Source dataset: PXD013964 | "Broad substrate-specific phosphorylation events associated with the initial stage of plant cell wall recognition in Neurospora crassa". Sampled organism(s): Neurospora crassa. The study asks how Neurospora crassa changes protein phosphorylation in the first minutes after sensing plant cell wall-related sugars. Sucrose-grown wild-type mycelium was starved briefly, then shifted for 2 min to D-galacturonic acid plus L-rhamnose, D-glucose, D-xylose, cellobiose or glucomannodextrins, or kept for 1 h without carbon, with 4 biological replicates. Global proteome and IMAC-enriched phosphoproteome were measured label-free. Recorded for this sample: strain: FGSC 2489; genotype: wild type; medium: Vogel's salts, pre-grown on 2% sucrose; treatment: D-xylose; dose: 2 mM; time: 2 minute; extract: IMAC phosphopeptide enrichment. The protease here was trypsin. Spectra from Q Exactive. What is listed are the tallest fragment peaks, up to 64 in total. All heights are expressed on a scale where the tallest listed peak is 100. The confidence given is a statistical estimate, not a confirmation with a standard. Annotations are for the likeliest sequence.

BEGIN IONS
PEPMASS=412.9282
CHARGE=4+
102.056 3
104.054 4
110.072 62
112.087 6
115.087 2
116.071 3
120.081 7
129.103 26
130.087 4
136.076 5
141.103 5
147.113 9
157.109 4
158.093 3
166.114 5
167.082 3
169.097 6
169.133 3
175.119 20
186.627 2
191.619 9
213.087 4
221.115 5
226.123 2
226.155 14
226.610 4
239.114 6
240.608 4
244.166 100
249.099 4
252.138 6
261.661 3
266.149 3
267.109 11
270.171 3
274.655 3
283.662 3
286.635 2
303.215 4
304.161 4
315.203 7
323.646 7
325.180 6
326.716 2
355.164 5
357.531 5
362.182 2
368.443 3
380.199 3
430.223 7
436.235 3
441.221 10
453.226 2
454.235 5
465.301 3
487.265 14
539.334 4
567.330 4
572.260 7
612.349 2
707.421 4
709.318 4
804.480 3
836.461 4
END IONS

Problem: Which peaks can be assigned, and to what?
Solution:
175.12	y1 +R
304.16	y2 +E
441.22	y3 +H
221.12	y3^2
572.26	y4 +M
286.64	y4^2
709.32	y5 +H
355.16	y5^2
453.23	y7^2 +PV
157.11	b2^2 +RR
240.61	b3^2 +S[Phospho]
158.09	y1-17
191.62	b3-98^2
323.65	b5-98^2
102.06	immonium E
104.05	immonium M
110.07	immonium H
112.09	immonium R-17

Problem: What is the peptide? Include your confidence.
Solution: RRS[Phospho]PS[Phospho]PVHMHER (0.99)

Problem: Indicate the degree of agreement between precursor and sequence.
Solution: Error -1.1 ppm vs. calculated m/z 412.9286.

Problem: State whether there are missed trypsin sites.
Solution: Yes; the enzyme missed 2, after R1 and R2.

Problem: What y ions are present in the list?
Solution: y1, y2, y3, y4, y5 and y7.